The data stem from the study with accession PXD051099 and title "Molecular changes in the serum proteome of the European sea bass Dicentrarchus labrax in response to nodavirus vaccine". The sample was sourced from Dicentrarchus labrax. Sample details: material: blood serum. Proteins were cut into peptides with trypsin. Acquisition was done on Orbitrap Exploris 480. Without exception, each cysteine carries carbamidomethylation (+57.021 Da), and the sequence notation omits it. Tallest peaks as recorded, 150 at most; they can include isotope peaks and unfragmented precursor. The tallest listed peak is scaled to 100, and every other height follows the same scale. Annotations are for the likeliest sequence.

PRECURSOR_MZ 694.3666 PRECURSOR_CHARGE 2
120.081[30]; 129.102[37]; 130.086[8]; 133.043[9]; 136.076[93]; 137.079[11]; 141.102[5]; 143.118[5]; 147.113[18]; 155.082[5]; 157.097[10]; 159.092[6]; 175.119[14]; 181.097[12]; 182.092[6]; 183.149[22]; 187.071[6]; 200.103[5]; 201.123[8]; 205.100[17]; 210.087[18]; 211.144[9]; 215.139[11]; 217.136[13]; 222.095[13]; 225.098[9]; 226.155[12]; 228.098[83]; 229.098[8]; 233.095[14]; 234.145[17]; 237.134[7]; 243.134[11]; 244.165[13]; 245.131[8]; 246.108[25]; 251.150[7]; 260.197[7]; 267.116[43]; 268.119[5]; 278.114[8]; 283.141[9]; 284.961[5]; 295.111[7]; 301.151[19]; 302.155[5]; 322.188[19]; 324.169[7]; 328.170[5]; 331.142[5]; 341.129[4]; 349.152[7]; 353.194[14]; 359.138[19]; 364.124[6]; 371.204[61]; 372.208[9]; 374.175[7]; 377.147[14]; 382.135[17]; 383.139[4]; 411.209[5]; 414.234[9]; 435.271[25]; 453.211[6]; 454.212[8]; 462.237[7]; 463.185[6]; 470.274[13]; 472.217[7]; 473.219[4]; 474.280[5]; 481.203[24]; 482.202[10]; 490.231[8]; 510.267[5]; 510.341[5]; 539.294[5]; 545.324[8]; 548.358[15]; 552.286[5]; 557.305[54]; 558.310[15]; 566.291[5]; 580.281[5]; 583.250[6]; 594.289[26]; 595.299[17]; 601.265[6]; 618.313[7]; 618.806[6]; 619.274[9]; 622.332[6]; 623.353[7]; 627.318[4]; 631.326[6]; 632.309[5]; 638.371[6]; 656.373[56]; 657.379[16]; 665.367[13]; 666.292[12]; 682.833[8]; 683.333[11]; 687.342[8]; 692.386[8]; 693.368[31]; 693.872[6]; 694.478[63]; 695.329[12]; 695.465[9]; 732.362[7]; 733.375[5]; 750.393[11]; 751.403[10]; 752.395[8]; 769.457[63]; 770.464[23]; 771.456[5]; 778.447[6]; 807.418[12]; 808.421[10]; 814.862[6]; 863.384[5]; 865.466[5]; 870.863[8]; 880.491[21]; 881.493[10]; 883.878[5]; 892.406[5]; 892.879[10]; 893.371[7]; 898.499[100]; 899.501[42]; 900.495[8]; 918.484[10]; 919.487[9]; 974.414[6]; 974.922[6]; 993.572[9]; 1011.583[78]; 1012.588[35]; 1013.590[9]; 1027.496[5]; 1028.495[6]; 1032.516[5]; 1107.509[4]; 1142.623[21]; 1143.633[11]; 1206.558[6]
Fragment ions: y1 +K 147.113, y2 +S 234.145, y3 +H 371.204, y4 +V 470.274, y5 +S 557.305, y6 +V 656.373, y7 +L 769.457, y8 +E 898.499, y9 +L 1011.583, y10 +M 1142.623, b3 +GST 246.108, b4 +M 377.147, b5 +L 490.231, b6 +E 619.274, b7 +L 732.362, y1-H2O 129.102, y1-NH3 130.086, y3-H2O 353.194, y5-H2O 539.294, y8-H2O 880.491, y9-H2O 993.572, b3-H2O 228.098, b4-H2O 359.138, b6-H2O 601.265, a4 349.152, a5 462.237, int. TM-CO 205.100, int. LE-CO 215.139, int. ML-CO 217.136, int. HS 225.098, int. TM 233.095, int. VH 237.134, int. LE 243.134, int. ML 245.131, int. SVH 324.169, int. MLE 374.175, y3 iso1 372.208, y5 iso1 558.310, y6 iso1 657.379, y7 iso1 770.464, y8-H2O iso1 881.493, y8 iso1 899.501, y9 iso1 1012.588, y9 iso2 1013.590, y10 iso1 1143.633
Best candidate: GSTMLELVSVHSK [99%]
Mods: none; Matched intensity: 48%; Backbone bonds with an ion: 10 of 12; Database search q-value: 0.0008; Organism: Dicentrarchus labrax; Precursor neutral mass: 1386.719 Da; Specificity: one end was not made by the enzyme; Order not shown by the fragments: G1-T3